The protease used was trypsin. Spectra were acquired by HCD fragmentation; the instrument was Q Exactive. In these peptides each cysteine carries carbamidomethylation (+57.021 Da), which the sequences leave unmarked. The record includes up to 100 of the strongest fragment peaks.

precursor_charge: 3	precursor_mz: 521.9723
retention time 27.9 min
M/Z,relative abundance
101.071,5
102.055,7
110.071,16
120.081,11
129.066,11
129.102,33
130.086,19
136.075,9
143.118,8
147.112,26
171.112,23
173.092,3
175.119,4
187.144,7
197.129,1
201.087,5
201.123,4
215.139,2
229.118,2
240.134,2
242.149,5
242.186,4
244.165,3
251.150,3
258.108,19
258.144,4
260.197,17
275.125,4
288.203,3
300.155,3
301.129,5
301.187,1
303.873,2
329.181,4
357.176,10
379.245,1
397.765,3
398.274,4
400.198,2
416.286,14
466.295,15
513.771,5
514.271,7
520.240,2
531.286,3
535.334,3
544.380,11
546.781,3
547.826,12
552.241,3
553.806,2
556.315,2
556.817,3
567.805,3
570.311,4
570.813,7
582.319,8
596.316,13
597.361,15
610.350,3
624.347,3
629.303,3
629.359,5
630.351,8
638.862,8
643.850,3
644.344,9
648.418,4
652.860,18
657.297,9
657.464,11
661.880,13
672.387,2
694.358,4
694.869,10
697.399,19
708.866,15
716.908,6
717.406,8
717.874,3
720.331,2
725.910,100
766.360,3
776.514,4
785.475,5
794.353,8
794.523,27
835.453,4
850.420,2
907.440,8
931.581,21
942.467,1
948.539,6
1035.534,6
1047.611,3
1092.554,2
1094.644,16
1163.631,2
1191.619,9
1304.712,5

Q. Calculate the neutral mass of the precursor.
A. Subtract 1.00728 from the m/z and multiply the result by 3: 1562.895 Da.

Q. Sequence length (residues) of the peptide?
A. Residue count: 14.

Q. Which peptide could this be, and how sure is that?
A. IGAEVYHHLKGVIK 0.99

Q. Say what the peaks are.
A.
- 147.11: y1
- 260.20: y2
- 416.29: y4
- 544.38: y5
- 657.46: y6
- 794.52: y7
- 397.77: y7++
- 931.58: y8
- 466.30: y8++
- 1094.64: y9
- 547.83: y9++
- 597.36: y10++
- 661.88: y11++
- 697.40: y12++
- 725.91: y13++
- 171.11: b2
- 242.15: b3
- 907.44: b8
- 1304.71: b12
- 652.86: b12++
- 129.10: y1-H2O
- 130.09: y1-NH3
- 242.19: y2-H2O
- 398.27: y4-H2O
- 716.91: y13-H2O++
- 643.85: b12-H2O++
- 644.34: b12-NH3++
- 143.12: a2
- 101.07: int. GA-CO
- 129.07: int. GA
- 173.09: int. AE-CO
- 201.09: int. AE
- 201.12: int. EV-CO
- 229.12: int. EV
- 251.15: int. HL
- 258.11: int. GAE
- 275.13: int. HH
- 300.16: int. AEV
- 301.13: int. YH
- 357.18: int. GAEV
- 379.25: int. HLK
- 400.20: int. VYH
- 102.06: immonium E
- 110.07: immonium H
- 136.08: immonium Y
- 717.41: y13-H2O++ 13C

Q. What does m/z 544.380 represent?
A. At m/z 544.380 the ion is y5, which denotes the last 5 residues (KGVIK), charge 1+.

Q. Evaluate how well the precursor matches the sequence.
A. The expected m/z is 521.9717, making the error +1.1 ppm.